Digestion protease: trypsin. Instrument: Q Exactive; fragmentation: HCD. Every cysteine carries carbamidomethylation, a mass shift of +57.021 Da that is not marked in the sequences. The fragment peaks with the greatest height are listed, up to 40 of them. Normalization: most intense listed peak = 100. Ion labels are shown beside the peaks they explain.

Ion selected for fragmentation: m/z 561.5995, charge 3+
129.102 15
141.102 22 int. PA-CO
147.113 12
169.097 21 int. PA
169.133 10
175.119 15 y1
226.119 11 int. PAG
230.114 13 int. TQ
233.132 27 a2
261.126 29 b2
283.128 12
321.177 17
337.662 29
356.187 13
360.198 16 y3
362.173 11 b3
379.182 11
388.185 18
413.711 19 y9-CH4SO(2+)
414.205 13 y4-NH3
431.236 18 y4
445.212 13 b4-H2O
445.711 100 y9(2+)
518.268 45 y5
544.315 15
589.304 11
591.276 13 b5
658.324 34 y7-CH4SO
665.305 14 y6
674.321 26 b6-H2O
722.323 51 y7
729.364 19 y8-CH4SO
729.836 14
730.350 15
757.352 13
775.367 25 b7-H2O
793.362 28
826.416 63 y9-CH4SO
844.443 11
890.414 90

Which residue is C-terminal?
Arginine (R).

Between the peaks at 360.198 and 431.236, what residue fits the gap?
It works out to 71.038, which fits alanine (A) (residue mass 71.037).

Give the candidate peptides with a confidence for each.
* M[Oxidation]LTTQTTPAGM[Oxidation]SAANR | very strong

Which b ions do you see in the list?
b2, b3 and b5.

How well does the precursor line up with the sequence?
theoretical_mz=561.5994; error=+0.2 ppm.

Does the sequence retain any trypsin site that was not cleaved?
Zero missed sites.

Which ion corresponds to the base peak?
Identity of m/z 445.711: y9(2+) - the last 9 residues (PAGMSAANR), charge 2+.